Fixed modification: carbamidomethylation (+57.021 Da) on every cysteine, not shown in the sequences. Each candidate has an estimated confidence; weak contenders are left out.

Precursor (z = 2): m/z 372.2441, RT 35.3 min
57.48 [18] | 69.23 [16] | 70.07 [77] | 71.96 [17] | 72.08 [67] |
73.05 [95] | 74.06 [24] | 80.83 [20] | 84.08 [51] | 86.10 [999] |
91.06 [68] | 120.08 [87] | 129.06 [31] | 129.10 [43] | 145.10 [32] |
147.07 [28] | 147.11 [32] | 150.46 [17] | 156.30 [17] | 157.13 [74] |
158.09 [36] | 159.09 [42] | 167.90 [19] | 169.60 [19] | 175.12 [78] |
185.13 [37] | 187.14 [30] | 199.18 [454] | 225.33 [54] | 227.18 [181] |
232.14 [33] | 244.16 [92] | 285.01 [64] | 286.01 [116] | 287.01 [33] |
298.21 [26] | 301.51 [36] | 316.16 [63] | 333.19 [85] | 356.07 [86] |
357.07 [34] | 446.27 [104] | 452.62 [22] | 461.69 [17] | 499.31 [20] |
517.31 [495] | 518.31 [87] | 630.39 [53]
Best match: LLALTGR
Certainty: 0.99
Mods: none | Molecular formula: C33H62N10O9 | Intensity explained: 65% | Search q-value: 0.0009 | Species: Streptomyces peucetius | Order not fixed by the main ion series: none
Matched peaks: 74.06 is T immonium; 86.10 is L/I immonium; 157.13 is int LA-CO; 158.09 is y1-NH3; 175.12 is y1; 185.13 is int LA; 199.18 is a2; 227.18 is b2; 232.14 is y2; 298.21 is b3; 316.16 is y3-NH3; 333.19 is y3; 446.27 is y4; 499.31 is y5-H2O; 517.31 is y5; 630.39 is y6

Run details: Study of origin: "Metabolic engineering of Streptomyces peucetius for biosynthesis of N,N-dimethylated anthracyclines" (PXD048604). organism=Streptomyces peucetius subsp. caesius. The protease here was trypsin. Fragmentation was carried out by HCD, with Q Exactive HF as the instrument.